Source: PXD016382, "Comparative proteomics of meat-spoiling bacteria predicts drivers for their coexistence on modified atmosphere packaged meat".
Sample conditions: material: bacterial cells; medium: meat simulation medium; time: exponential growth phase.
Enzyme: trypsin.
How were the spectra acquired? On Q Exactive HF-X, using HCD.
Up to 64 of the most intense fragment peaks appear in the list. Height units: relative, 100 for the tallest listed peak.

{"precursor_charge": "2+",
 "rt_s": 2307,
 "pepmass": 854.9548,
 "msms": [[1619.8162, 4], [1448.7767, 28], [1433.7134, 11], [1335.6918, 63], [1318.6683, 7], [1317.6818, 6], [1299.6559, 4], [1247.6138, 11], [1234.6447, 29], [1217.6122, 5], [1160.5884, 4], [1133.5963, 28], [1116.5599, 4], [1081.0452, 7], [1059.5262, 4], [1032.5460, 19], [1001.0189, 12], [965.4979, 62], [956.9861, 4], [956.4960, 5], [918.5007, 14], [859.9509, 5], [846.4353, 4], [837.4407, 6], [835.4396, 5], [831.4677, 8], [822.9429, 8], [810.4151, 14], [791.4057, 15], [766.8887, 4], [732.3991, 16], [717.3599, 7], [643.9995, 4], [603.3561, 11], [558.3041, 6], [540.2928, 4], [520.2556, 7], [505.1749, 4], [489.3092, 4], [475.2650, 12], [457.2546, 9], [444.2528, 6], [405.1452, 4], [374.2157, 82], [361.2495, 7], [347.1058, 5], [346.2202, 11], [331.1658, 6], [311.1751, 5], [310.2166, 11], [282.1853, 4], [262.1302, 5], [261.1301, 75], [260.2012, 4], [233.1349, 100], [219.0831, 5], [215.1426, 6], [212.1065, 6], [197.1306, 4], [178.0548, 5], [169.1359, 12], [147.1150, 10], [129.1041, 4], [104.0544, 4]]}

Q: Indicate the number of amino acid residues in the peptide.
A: Residue count: 15.

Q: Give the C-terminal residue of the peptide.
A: That is lysine (K).

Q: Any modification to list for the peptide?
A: Yes. Modification(s): oxidation on M1.

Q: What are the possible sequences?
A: M(ox)IITTTNSVENQTIK
P(correct): 99%
Runners-up: none

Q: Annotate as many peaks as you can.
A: 233.1349 -> a2+, 374.2157 -> b3+, 261.1301 -> b2+, 1335.6918 -> y12+, 1234.6447 -> y11+, 1448.7767 -> y13+, 1133.5963 -> y10+, 1032.5460 -> y9+, 732.3991 -> y6+, 791.4057 -> b7+, 918.5007 -> y8+, 475.2650 -> b4+, 346.2202 -> a3+, 310.2166 -> b3-CH4SO+, 603.3561 -> y5+, 147.1150 -> y1+, 457.2546 -> b4-H2O+, 831.4677 -> y7+, 1318.6683 -> y12-NH3+, 361.2495 -> y3+, 558.3041 -> b5-H2O+, 1317.6818 -> y12-H2O+, 215.1426 -> internal IT, 1217.6122 -> y11-NH3+, 197.1306 -> b2-CH4SO+, 260.2012 -> y2+, 129.1041 -> y1-H2O+, 104.0544 -> imm. M, 489.3092 -> y4+, 1116.5599 -> y10-NH3+, 846.4353 -> precursor-NH3++

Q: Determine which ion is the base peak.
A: m/z 233.1349 is assigned as a2+, that is, the first 2 residues (MI), charge 1+, minus CO.

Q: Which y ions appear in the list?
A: y1, y2, y3, y4, y5, y6, y7, y8, y9, y10, y11, y12 and y13.

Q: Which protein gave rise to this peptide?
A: UPF0145 protein CKN69_01580 (CKN69_01580, A0A5F0N562, Carnobacterium divergens), residues 1 to 15.